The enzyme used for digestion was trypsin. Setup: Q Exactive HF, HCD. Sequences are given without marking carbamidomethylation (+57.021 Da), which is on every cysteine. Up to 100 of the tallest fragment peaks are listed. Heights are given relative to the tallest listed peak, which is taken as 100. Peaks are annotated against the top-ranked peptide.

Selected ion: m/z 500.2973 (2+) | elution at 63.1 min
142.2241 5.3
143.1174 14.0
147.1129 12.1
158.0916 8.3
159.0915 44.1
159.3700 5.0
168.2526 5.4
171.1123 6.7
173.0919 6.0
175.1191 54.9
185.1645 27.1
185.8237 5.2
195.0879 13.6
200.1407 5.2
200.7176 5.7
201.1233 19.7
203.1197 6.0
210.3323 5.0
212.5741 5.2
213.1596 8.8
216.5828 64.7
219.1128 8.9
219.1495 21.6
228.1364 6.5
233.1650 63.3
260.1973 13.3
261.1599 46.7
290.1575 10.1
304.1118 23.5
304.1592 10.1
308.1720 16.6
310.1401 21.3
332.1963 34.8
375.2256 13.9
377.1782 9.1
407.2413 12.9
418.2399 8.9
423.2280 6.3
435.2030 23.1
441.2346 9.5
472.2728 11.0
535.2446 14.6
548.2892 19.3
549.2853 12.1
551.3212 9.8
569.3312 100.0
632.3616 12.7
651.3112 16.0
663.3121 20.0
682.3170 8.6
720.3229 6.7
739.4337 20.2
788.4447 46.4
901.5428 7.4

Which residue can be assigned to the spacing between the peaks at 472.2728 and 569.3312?
The difference is 97.0584, which corresponds to proline (P), residue mass 97.0528.

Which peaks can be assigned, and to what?
| m/z | ion |
|---|---|
| 147.1129 | y1 |
| 260.1973 | y2 |
| 375.2256 | y3 |
| 472.2728 | y4 |
| 569.3312 | y5 |
| 739.4337 | y7 |
| 261.1599 | b2 |
| 551.3212 | y5-H2O |
| 233.1650 | a2 |
| 310.1401 | internal PPD |

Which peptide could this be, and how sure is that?
IFIGPPDIK
Match probability: 99%

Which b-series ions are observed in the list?
b2.

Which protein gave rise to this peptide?
Mitochondrial inner membrane m-AAA protease component AFG3L2 (AFG3L2, Q2KJI7), residues 474 to 482.